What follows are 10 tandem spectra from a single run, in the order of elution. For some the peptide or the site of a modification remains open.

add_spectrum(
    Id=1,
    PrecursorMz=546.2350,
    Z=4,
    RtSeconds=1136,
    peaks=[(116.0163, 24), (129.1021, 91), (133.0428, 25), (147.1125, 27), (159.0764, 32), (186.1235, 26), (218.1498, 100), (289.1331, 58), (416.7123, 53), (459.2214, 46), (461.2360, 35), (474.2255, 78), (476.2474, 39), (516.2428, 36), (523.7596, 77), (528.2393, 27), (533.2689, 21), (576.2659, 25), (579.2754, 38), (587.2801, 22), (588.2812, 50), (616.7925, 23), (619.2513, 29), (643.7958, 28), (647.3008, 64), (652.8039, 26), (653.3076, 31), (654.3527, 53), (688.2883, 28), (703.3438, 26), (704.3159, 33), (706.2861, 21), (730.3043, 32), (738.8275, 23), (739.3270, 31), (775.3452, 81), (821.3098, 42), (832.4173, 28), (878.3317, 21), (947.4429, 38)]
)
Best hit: KGTGDC[+57.0215]SD[+57.0215]EEVDGKADGADAK, probability 60%; alternatively KGTGDC[+57.0215]SDEE[+57.0215]VDGKADGADAK, probability 10%; alternatively KGTGDC[+57.0215]SDE[+57.0215]EVDGKADGADAK, probability 5%
The peaks do not settle the modification site.
Peak identities for the first candidate: [(147.1125, "y1 +K"), (218.1498, "y2 +A"), (461.2360, "y5 +GAD"), (576.2659, "y6 +D"), (647.3008, "y7 +A"), (832.4173, "y9 +GK"), (416.7123, "y9++"), (947.4429, "y10 +D"), (474.2255, "y10++"), (523.7596, "y11++ +V"), (588.2812, "y12++ +E"), (652.8039, "y13++ +E"), (738.8275, "y14++ +D[+57.0215]"), (186.1235, "b2 +KG"), (459.2214, "b5 +TGD"), (619.2513, "b6 +C[+57.0215]"), (706.2861, "b7 +S"), (878.3317, "b8 +D[+57.0215]"), (129.1021, "y1-H2O"), (579.2754, "y12-H2O++"), (643.7958, "y13-H2O++"), (159.0764, "int. GT"), (133.0428, "Imm-C(cam)"), (653.3076, "y13++ iso1"), (739.3270, "y14++ iso1")]

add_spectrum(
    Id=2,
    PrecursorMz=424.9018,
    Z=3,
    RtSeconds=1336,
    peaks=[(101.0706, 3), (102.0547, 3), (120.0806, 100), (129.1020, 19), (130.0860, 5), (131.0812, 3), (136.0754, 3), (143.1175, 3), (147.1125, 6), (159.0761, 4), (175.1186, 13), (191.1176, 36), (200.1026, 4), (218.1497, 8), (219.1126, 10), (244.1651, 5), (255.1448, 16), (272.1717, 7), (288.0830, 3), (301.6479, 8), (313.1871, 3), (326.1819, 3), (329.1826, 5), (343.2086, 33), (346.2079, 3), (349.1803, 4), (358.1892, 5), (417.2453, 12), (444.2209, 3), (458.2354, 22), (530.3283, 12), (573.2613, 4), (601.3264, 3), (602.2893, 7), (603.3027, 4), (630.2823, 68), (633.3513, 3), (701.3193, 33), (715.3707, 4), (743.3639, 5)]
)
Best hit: ASREE[+57.0215]ILAQAK, probability 65%; alternatively ASRE[+57.0215]EILAQAK, probability 5%
The peaks do not settle the modification site.
Peak identities for the first candidate: [(147.1125, "y1 +K"), (218.1497, "y2 +A"), (346.2079, "y3 +Q"), (417.2453, "y4 +A"), (530.3283, "y5 +L"), (601.3264, "y10++"), (159.0761, "b2 +AS"), (444.2209, "b4 +RE"), (630.2823, "b5 +E[+57.0215]"), (743.3639, "b6 +I"), (129.1020, "y1-H2O"), (130.0860, "y1-NH3"), (329.1826, "y3-NH3"), (131.0812, "a2"), (602.2893, "a5"), (715.3707, "a6"), (313.1871, "int. LAQ"), (101.0706, "Imm-Q"), (102.0547, "Imm-E")]

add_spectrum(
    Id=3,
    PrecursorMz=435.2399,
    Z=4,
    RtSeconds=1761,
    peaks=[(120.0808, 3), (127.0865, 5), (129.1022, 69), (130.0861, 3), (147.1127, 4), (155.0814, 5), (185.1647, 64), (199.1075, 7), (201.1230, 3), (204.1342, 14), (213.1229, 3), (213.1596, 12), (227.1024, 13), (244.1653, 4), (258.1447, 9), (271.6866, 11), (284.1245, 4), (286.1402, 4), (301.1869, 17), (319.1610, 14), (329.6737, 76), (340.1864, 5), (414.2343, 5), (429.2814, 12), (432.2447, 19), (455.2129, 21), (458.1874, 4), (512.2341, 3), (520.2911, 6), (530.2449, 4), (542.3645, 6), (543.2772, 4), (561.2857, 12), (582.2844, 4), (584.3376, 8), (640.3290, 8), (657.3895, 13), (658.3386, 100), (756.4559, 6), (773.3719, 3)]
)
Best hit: [+57.0215]-VEGDIKGPEVDIKGPK, probability 35%; alternatively VE[+57.0215]GDIKGPEVDIKGPK, probability 20%; alternatively VEGD[+57.0215]IKGPEVDIKGPK, probability 5%; alternatively VEGD[+57.0215]LKGPEVDIKGPK, probability 5%
Peak identities for the first candidate: [(147.1127, "y1 +K"), (244.1653, "y2 +P"), (301.1869, "y3 +G"), (429.2814, "y4 +K"), (542.3645, "y5 +I"), (271.6866, "y5++"), (657.3895, "y6 +D"), (756.4559, "y7 +V"), (520.2911, "y10++ +GPE"), (584.3376, "y11++ +K"), (286.1402, "b2 +[+57.0215]-VE"), (458.1874, "b4 +GD"), (130.0861, "y1-NH3"), (129.1022, "a1"), (258.1447, "a2"), (284.1245, "int. GPE"), (414.2343, "int. GDIK")]

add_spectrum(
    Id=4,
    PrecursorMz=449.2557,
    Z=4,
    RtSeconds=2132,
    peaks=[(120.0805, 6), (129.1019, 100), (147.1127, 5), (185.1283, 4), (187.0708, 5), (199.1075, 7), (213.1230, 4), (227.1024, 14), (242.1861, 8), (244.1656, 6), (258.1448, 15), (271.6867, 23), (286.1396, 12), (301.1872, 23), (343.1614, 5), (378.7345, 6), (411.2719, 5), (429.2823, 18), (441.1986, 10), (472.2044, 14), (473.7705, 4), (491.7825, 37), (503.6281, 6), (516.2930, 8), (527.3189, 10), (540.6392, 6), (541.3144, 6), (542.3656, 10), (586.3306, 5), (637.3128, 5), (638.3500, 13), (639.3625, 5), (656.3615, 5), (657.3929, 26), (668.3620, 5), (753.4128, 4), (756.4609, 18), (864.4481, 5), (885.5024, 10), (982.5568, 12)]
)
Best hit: [+57.0215]-VEGEIKVPEVDIKGPK, probability 60%; alternatively VE[+57.0215]GEIKVPEVDIKGPK, probability 10%
The peaks do not settle the modification site.
Peak identities for the first candidate: [(147.1127, "y1 +K"), (244.1656, "y2 +P"), (301.1872, "y3 +G"), (429.2823, "y4 +K"), (542.3656, "y5 +I"), (271.6867, "y5++"), (657.3929, "y6 +D"), (756.4609, "y7 +V"), (378.7345, "y7++"), (885.5024, "y8 +E"), (982.5568, "y9 +P"), (491.7825, "y9++"), (541.3144, "y10++ +V"), (503.6281, "y14+++"), (286.1396, "b2 +[+57.0215]-VE"), (343.1614, "b3 +G"), (472.2044, "b4 +E"), (411.2719, "y4-H2O"), (129.1019, "a1"), (258.1448, "a2"), (187.0708, "int. EG"), (199.1075, "int. PE-CO"), (227.1024, "int. PE"), (242.1861, "int. IK"), (441.1986, "int. PEVD")]

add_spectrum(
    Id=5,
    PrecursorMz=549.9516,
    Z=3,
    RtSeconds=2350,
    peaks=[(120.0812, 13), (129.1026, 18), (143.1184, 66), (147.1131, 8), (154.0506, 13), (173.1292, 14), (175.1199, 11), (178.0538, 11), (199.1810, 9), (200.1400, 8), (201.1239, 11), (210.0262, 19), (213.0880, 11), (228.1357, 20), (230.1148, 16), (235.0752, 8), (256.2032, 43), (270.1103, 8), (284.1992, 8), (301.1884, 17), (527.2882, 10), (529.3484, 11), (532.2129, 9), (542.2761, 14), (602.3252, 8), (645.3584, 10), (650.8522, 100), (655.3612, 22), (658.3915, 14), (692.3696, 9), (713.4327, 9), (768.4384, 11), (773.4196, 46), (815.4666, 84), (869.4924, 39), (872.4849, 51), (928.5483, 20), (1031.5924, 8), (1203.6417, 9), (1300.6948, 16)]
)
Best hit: ISM[+15.9949]PD[+57.0215]FDLNLKGPK, probability 20%; alternatively ISM[+15.9949]PDFDLNLK[+57.0215]GPK, probability 15%
The peaks do not settle the modification site.
Peak identities for the first candidate: [(147.1131, "y1 +K"), (301.1884, "y3 +GP"), (1031.5924, "y9"), (1203.6417, "y10 +D[+57.0215]"), (602.3252, "y10++"), (1300.6948, "y11 +P"), (650.8522, "y11++"), (201.1239, "b2 +IS"), (129.1026, "y1-H2O"), (173.1292, "a2"), (120.0812, "Imm-F")]

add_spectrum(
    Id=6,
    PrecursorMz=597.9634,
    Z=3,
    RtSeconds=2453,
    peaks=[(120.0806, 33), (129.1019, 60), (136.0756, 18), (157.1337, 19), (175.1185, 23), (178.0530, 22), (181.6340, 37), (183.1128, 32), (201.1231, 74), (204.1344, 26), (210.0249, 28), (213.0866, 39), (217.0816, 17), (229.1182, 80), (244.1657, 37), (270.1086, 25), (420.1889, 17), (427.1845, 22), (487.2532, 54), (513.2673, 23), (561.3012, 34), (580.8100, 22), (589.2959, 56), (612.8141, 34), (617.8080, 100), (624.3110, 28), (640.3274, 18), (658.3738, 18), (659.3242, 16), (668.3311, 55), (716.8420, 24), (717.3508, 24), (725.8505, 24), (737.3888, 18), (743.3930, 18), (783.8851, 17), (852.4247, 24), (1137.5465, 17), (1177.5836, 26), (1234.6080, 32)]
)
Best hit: LDIDTPD[+57.0215]IDIHGPEGK, probability 70%
Peak identities: [(204.1344, "y2 +GK"), (487.2532, "y5 +GPE"), (624.3110, "y6 +H"), (737.3888, "y7 +I"), (852.4247, "y8 +D"), (1137.5465, "y10 +D[+57.0215]I"), (1234.6080, "y11 +P"), (617.8080, "y11++"), (668.3311, "y12++ +T"), (725.8505, "y13++ +D"), (229.1182, "b2 +LD"), (129.1019, "y1-H2O"), (659.3242, "y12-H2O++"), (716.8420, "y13-H2O++"), (201.1231, "a2"), (217.0816, "int. DT"), (270.1086, "int. PD[+57.0215]")]

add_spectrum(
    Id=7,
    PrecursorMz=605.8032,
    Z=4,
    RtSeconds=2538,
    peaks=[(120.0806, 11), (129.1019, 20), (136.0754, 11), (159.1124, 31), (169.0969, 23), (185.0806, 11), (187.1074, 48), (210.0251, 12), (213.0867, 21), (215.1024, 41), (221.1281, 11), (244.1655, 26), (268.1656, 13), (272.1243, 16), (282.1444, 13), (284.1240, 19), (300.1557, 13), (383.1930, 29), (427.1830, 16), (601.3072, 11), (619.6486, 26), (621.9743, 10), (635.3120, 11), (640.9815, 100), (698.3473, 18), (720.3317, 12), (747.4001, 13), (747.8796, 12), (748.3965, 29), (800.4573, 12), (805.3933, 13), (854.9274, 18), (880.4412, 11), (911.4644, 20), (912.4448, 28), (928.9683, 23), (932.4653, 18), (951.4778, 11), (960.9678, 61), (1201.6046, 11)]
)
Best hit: VDVSVPDVDVH[+57.0215]GPDWNLKM[+15.9949]PK, probability 20%; alternatively VDVSVPDVDVHGPD[+57.0215]WNLKM[+15.9949]PK, probability 10%; alternatively VDVSVPDVDVHGPDWNLK[+57.0215]M[+15.9949]PK, probability 5%
The peaks do not settle the modification site.
Peak identities for the first candidate: [(244.1655, "y2 +PK"), (1201.6046, "y10"), (601.3072, "y10++"), (698.3473, "y11++ +H[+57.0215]"), (747.8796, "y12++ +V"), (805.3933, "y13++ +D"), (854.9274, "y14++ +V"), (912.4448, "y15++ +D"), (960.9678, "y16++ +P"), (640.9815, "y16+++"), (215.1024, "b2 +VD"), (129.1019, "y1-H2O"), (880.4412, "y15-CH4SO++"), (928.9683, "y16-CH4SO++"), (383.1930, "b4-H2O"), (187.1074, "a2"), (213.0867, "int. PD"), (427.1830, "int. PDVD"), (720.3317, "int. PDVDVH[+57.0215]")]

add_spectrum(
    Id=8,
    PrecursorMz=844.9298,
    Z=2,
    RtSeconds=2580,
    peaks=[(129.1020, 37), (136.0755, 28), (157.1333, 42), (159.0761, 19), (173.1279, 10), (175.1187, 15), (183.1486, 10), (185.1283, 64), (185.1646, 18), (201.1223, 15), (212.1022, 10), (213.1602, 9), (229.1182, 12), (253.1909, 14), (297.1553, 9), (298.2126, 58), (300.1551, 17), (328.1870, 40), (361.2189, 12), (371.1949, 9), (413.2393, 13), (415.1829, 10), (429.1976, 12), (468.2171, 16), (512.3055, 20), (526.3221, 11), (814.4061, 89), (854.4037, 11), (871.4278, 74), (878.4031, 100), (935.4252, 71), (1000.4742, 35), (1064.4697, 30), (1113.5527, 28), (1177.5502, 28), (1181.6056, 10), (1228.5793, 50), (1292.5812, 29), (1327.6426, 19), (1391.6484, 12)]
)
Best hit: AILVDLEPGTM[+15.9949]D[+57.0215]SVR, probability 55%; alternatively AILVDLEP[+15.9949]GTMD[+57.0215]SVR, probability 10%
The peaks do not settle the modification site.
Peak identities for the first candidate: [(175.1187, "y1 +R"), (361.2189, "y3 +SV"), (935.4252, "y8"), (468.2171, "y8++"), (1064.4697, "y9 +E"), (1177.5502, "y10 +L"), (1292.5812, "y11 +D"), (1391.6484, "y12 +V"), (185.1283, "b2 +AI"), (298.2126, "b3 +L"), (512.3055, "b5 +VD"), (871.4278, "y8-CH4SO"), (1000.4742, "y9-CH4SO"), (1113.5527, "y10-CH4SO"), (1228.5793, "y11-CH4SO"), (1327.6426, "y12-CH4SO"), (157.1333, "a2"), (328.1870, "int. LVD")]

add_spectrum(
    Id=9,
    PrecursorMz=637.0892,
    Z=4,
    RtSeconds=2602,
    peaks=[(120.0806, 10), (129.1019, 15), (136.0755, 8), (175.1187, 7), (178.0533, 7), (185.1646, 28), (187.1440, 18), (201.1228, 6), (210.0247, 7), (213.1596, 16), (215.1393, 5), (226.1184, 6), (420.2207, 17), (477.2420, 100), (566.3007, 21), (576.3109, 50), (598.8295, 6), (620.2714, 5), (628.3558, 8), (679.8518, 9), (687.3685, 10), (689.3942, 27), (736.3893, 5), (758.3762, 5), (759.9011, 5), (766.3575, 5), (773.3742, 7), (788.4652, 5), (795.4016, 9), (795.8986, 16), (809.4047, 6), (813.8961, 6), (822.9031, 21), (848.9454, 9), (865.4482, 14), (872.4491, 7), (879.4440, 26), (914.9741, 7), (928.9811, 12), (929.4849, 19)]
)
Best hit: no confident match

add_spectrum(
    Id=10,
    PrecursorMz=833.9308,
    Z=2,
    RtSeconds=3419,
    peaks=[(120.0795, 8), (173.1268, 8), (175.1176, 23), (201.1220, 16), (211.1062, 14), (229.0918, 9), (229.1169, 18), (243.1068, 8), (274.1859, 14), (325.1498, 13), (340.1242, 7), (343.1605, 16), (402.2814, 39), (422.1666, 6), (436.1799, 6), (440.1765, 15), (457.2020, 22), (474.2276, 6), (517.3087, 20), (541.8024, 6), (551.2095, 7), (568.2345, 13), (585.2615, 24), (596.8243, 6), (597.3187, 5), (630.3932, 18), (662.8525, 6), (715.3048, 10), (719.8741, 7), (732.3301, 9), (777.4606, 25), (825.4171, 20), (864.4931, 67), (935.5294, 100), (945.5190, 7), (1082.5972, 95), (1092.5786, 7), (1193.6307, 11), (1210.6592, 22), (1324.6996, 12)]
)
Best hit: [+27.9949]-SLNNQFASFIDKVR, probability 50%; alternatively S[+27.9949]LNNQFASFIDKVR, probability 35%
The peaks do not settle the modification site.
Peak identities for the first candidate: [(175.1176, "y1 +R"), (274.1859, "y2 +V"), (402.2814, "y3 +K"), (517.3087, "y4 +D"), (630.3932, "y5 +I"), (777.4606, "y6 +F"), (864.4931, "y7 +S"), (935.5294, "y8 +A"), (1082.5972, "y9 +F"), (541.8024, "y9++"), (1210.6592, "y10 +Q"), (1324.6996, "y11 +N"), (662.8525, "y11++"), (719.8741, "y12++ +N"), (229.1169, "b2 +[+27.9949]-SL"), (343.1605, "b3 +N"), (457.2020, "b4 +N"), (585.2615, "b5 +Q"), (732.3301, "b6 +F"), (1193.6307, "y10-NH3"), (596.8243, "y10-H2O++"), (597.3187, "y10-NH3++"), (211.1062, "b2-H2O"), (325.1498, "b3-H2O"), (440.1765, "b4-NH3"), (568.2345, "b5-NH3"), (715.3048, "b6-NH3"), (201.1220, "a2"), (825.4171, "prec-NH3++"), (229.0918, "int. NN"), (243.1068, "int. NQ"), (120.0795, "Imm-F")]

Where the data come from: Sample species: Mus musculus. Experimental condition: material: keratinocytes; genotype: Cre-inducible TurboID-MAP3K1 transgenic. Enzyme: trypsin. Tandem mass spectra were obtained on Orbitrap Eclipse by means of HCD fragmentation.